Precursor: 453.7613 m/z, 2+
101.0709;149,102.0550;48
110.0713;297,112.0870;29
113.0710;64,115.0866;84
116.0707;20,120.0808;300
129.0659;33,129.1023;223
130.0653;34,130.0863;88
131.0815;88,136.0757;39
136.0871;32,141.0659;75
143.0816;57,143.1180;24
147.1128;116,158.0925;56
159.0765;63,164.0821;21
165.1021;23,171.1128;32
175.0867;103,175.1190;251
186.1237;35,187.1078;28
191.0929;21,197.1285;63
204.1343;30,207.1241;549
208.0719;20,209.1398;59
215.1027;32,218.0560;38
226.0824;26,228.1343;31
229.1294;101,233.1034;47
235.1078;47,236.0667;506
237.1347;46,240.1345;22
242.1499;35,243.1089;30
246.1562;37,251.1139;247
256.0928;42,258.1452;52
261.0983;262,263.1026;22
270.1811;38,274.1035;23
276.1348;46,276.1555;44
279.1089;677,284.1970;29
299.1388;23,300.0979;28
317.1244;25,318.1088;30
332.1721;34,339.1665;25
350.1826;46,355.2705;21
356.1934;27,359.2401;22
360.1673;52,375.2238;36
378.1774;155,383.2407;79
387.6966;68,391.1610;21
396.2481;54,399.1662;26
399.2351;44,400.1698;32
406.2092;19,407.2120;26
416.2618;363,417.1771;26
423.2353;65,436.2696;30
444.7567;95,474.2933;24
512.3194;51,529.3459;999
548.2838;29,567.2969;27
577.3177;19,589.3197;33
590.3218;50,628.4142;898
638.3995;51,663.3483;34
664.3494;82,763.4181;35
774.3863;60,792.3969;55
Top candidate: [+26.0157]-DHVLGLAR [0.85]
Theoretical neutral mass: 905.5083 Da
Bonds covered: 7 of 7
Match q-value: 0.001
Protein's organism: Mus musculus
Assignments: 110.0713 [immonium H], 112.0870 [immonium R-17], 143.1180 [internal LG-28], 158.0925 [y1-17], 171.1128 [internal LG], 175.1190 [y1], 209.1398 [internal HV-28], 229.1294 [y2-17], 237.1347 [internal HV], 242.1499 [internal GLA], 246.1562 [y2], 251.1139 [a2], 261.0983 [b2-18], 270.1811 [internal VLG], 279.1089 [b2], 284.1970 [internal LGL], 350.1826 [a3], 359.2401 [y3], 360.1673 [b3-18], 378.1774 [b3], 383.2407 [y7^2], 399.2351 [y4-17], 416.2618 [y4], 444.7567 [parent-18^2], 512.3194 [y5-17], 529.3459 [y5], 548.2838 [b5], 628.4142 [y6]

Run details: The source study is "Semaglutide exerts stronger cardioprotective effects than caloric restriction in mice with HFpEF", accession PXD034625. The sample analysed here came from Mus musculus. Aged female mice were fed a high-fat diet with angiotensin II infusion to model HFpEF, then treated with semaglutide, vehicle or pair feeding, and compared with chow controls. Left ventricle and plasma proteomes were measured. Sample conditions: material: blood plasma. Enzyme used for proteolysis: trypsin. Fragmentation used: HCD.